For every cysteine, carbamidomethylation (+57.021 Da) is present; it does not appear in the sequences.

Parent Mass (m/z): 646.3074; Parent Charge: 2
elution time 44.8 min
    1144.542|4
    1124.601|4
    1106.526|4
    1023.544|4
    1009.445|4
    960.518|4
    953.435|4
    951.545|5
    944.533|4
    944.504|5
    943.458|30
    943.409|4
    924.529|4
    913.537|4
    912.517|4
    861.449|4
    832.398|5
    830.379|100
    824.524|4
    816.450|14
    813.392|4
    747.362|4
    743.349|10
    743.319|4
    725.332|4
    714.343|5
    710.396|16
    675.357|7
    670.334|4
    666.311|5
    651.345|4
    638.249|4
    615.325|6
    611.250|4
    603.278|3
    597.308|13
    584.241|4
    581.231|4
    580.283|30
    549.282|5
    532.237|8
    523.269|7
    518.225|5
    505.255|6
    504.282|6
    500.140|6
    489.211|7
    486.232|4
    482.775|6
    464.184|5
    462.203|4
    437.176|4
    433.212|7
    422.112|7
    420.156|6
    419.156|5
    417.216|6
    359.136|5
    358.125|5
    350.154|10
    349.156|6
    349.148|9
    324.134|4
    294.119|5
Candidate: ANYISYGSFNR
Confidence: 99%
Elemental formula: C58H82N16O18
Calculated mass: 1290.5993 Da
Mass error: +0.7 ppm
Intensity explained: 42%
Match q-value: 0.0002
Neutral mass: 1290.600 Da
Order not fixed by the main ion series: A1-N2, S8-R11
Peak labels: 830.379 y7; 943.458 y8; 580.283 y5; 743.349 y6; 349.148 b3; 532.237 b5-NH3; 523.269 y4; 505.255 y4-H2O; 1106.526 y9; 725.332 y6-H2O

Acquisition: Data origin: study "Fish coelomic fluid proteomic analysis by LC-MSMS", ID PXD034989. Enzyme: trypsin. What were the spectra measured on? timsTOF Pro.